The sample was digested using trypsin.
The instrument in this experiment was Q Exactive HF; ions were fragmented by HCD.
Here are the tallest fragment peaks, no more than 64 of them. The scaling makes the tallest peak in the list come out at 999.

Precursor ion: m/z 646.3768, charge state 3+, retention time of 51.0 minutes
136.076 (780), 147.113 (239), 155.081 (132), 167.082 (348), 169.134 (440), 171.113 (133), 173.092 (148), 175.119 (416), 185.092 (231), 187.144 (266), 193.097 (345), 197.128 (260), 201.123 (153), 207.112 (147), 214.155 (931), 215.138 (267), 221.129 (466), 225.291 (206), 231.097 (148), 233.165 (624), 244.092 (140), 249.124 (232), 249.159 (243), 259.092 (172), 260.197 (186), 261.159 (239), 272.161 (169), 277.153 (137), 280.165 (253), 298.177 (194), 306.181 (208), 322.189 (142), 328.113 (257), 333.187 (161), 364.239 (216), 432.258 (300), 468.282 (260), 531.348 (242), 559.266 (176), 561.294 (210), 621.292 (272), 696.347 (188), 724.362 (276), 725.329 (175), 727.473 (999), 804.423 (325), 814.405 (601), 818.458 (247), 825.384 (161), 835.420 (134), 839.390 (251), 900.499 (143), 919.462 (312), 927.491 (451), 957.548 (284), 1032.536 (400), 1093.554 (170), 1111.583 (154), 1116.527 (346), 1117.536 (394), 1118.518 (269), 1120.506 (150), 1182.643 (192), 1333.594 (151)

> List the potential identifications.
LGTADRAELPSVPVTVALK, 0.99

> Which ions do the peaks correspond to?
727.473 -> y7, 814.405 -> b8, 927.491 -> b9, 531.348 -> y5, 147.113 -> y1, 364.239 -> y7²⁺, 260.197 -> y2, 1093.554 -> b11-H2O, 272.161 -> b3, 1111.583 -> b11, 171.113 -> b2